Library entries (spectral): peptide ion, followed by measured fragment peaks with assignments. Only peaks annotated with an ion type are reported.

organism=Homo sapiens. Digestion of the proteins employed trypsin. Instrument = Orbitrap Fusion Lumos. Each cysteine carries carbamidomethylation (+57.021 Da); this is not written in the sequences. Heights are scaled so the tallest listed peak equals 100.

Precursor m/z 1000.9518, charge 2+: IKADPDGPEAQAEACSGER
242.187:17 b2,
313.224:8 b3,
315.166:12 internal KAD,
428.252:67 b4,
448.217:8 y4,
608.252:15 y5,
640.331:32 b6,
679.286:15 y6,
787.331:40 y15²⁺,
808.321:11 y7,
879.363:25 y8,
944.417:29 y18²⁺,
991.947:8 precursor-H2O²⁺,
1007.420:25 y9,
1078.460:18 y10,
1304.556:30 y12,
1361.579:87 y13,
1476.595:12 y14,
1477.605:14 y14 M+1,
1573.655:100 y15,
1688.698:10 y16,
1759.708:17 y17
Match confidence: 99%

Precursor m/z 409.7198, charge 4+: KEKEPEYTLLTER
136.076:45 imm. Y,
175.119:38 y1,
199.108:4 internal EP-CO,
203.105:6 y3²⁺,
227.103:16 internal EP,
231.099:6 internal TE,
240.134:5 b2-H2O,
258.144:5 b2,
287.135:5 y2-NH3,
304.162:16 y2,
390.167:8 internal PEY,
405.211:100 y3,
494.242:8 b8-H2O²⁺,
497.274:5 b4-H2O,
500.283:19 y4-H2O,
503.247:8 b8²⁺,
515.281:9 b4,
518.296:30 y4,
551.285:5 b9-NH3²⁺,
613.368:6 y5-H2O,
741.383:7 b6,
1005.488:6 b8
Match confidence: 99%